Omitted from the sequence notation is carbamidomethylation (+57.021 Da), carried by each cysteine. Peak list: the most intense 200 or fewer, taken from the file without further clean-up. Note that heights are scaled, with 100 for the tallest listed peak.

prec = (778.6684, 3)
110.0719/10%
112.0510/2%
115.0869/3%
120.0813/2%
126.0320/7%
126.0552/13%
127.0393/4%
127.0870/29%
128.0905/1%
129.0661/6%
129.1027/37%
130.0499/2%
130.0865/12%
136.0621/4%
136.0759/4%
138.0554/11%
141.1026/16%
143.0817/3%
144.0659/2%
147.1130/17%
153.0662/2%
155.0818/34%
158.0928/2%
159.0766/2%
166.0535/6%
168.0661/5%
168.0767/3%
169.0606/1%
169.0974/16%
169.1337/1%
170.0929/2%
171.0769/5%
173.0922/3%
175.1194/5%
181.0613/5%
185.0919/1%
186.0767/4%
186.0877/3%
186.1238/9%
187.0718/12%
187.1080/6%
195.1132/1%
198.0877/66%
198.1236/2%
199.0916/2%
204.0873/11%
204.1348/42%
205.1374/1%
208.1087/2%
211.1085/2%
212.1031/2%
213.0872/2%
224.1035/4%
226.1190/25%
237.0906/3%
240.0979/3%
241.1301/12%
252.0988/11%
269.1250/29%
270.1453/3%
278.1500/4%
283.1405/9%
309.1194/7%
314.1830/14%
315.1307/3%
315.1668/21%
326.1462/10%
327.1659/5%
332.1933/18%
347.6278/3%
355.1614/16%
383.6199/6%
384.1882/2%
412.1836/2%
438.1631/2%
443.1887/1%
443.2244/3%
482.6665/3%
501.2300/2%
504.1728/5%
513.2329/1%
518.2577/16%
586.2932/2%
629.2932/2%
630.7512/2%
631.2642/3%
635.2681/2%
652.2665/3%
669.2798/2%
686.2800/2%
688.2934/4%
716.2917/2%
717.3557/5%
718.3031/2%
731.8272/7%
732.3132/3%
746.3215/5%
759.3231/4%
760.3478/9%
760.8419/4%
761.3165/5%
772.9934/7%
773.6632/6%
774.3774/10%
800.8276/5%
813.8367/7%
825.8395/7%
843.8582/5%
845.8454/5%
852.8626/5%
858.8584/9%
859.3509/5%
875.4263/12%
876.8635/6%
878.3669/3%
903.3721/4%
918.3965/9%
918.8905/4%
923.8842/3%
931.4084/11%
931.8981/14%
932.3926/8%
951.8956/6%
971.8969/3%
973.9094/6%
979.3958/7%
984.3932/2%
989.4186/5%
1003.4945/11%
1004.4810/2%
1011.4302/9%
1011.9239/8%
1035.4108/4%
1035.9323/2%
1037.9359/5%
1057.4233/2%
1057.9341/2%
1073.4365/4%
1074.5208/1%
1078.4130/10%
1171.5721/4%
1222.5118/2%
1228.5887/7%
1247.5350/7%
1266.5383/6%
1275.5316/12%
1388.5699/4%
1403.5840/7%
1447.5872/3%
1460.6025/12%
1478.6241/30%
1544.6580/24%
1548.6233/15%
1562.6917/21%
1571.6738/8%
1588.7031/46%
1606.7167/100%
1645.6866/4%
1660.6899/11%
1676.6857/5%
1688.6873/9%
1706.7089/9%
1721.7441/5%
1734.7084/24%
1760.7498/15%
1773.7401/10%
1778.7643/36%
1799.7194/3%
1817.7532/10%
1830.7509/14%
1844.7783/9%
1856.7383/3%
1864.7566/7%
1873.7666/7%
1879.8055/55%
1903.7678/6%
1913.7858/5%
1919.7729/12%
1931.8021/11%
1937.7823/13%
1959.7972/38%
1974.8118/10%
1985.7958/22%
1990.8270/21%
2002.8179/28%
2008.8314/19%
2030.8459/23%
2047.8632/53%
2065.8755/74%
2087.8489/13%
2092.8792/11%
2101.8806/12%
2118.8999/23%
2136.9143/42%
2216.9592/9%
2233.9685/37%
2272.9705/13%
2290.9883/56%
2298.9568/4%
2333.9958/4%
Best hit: GPAGETGDS[Phospho]GPVGPAGATGAQGEQGK with an M+1 precursor (confidence 45%) or GPAGET[Phospho]GDSGPVGPAGATGAQGEQGK with an M+1 precursor (confidence 45%)
Measured neutral mass: 2332.983 Da (M+1 peak)
Peak identities under the best match: 127.09 [a_2], 128.09 [a_2 M+1], 129.10 [y_1-H2O], 130.09 [y_1-NH3], 147.11 [y_1], 155.08 [b_2], 186.12 [y_2-H2O], 187.11 [y_2-NH3], 198.12 [a_3], 204.13 [y_2], 205.14 [y_2 M+1], 208.11 [b_3-H2O], 226.12 [b_3], 283.14 [b_4], 314.18 [y_3-H2O], 315.17 [y_3-NH3], 332.19 [y_3], 384.19 [a_5], 412.18 [b_5], 443.22 [y_4-H2O], 501.23 [y_5-NH3], 513.23 [b_6], 518.26 [y_5], 586.29 [y_13++], 629.29 [y_6-NH3], 717.36 [y_7], 774.38 [y_8], 875.43 [y_9], 1074.52 [y_12], 1171.57 [y_13], 1228.59 [y_14]

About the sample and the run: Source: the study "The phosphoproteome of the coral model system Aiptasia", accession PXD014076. This sample is of Exaiptasia diaphana origin. Phosphoproteomics of the sea anemone Aiptasia comparing aposymbiotic (symbiont-free) and symbiotic anemones. Recorded for this sample: material: whole anemones; extract: TiO2 phosphopeptide enrichment after high pH fractionation. The proteins had been digested by trypsin. These are deconvoluted peaks, so an ion of higher charge, the precursor included, can appear at its 1+ m/z.